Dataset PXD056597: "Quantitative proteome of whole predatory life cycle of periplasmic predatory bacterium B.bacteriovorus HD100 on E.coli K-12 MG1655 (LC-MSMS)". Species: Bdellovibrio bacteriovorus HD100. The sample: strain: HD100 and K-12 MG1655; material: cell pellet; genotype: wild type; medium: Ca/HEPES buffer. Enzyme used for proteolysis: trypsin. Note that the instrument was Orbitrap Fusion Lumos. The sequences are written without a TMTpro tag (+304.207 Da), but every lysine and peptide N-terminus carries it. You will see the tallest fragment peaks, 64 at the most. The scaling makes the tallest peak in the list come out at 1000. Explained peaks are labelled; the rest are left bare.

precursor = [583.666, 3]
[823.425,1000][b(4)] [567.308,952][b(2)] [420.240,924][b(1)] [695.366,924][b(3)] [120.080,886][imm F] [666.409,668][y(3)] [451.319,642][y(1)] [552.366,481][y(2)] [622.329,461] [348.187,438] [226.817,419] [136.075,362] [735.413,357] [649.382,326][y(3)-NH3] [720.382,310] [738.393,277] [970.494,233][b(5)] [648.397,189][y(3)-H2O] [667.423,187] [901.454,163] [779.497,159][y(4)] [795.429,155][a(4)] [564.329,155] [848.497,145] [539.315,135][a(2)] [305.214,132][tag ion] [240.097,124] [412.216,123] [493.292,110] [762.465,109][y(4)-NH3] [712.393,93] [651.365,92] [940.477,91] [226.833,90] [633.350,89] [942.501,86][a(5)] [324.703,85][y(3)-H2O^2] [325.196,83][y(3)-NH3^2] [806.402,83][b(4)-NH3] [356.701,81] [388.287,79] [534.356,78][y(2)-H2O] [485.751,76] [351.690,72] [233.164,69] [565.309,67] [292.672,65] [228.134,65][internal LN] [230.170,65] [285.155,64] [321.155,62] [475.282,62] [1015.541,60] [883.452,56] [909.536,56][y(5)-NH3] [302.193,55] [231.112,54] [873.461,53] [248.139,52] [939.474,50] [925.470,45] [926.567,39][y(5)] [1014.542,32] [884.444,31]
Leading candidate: DFQQFLNTK - 99%
Modified residues: only the fixed ones
Monoisotopic mass: 1747.9754 Da
Intensity explained: 61%
Protein's organism: Bdellovibrio bacteriovorus
Order taken from the database: none